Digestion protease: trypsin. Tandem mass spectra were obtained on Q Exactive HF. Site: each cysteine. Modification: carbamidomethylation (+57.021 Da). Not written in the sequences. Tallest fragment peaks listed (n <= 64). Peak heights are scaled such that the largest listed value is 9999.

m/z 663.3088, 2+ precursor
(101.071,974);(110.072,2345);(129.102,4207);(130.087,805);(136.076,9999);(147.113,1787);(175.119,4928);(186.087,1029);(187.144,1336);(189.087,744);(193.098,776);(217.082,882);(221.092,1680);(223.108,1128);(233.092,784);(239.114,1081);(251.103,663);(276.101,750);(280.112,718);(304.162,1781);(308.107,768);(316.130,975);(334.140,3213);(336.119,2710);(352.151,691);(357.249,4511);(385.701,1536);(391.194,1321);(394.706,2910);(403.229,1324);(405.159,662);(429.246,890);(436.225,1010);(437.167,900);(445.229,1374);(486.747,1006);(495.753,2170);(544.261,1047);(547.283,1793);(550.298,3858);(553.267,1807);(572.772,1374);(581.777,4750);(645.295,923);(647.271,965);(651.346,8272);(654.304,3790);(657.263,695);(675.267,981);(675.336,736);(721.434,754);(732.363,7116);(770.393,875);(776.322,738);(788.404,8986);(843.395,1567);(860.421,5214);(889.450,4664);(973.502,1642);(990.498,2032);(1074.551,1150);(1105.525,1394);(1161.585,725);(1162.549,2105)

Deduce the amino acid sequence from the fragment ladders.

The uncharged mass of the precursor at m/z 663.3088 (2+) is 1324.603 Da.

y ions, from the C-terminus, starting at water plus a proton (19.018):
y1 175.119: +156.101 = R
y2 304.162: +129.043 = E
y3 403.229: +99.067 = V
y4 550.298: +147.069 = F
y5 651.346: +101.048 = T
y6 788.404: +137.058 = H
y7 889.450: +101.046 = T
y8 990.498: +101.048 = T
y9 1105.525: +115.027 = D
y10 1162.549: +57.024 = G
From the final y ion to the full peptide (MH+): 163.06 = Y

b fragments, read from the N-terminus, starting with one proton (1.007):
b2 221.092: +220.085 = a gap (could be G + Y, in either order)
b3 336.119: +115.027 = D
b4 437.167: +101.048 = T
b6 675.267: +238.100 = a gap (could be H + T, in either order)
b7 776.322: +101.055 = T

The peptide comes out as YGDTTHTFVER, calculated mass 1324.605 Da.

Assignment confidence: 99%
Assigned peaks: [(110.072, "imm(H)"), (136.076, "imm(Y)"), (175.119, "y1"), (189.087, "int DT-CO"), (193.098, "a2"), (217.082, "int DT"), (221.092, "b2"), (239.114, "int TH"), (304.162, "y2"), (336.119, "b3"), (385.701, "y6-H2O²⁺"), (394.706, "y6²⁺"), (403.229, "y3"), (436.225, "y7-H2O²⁺"), (437.167, "b4"), (445.229, "y7²⁺"), (486.747, "y8-H2O²⁺"), (495.753, "y8²⁺"), (544.261, "y9-H2O²⁺"), (550.298, "y4"), (553.267, "y9²⁺"), (572.772, "y10-H2O²⁺"), (581.777, "y10²⁺"), (651.346, "y5"), (654.304, "parent-H2O²⁺"), (657.263, "b6-H2O"), (675.267, "b6"), (770.393, "y6-H2O"), (776.322, "b7"), (788.404, "y6"), (889.450, "y7"), (990.498, "y8"), (1105.525, "y9"), (1162.549, "y10")]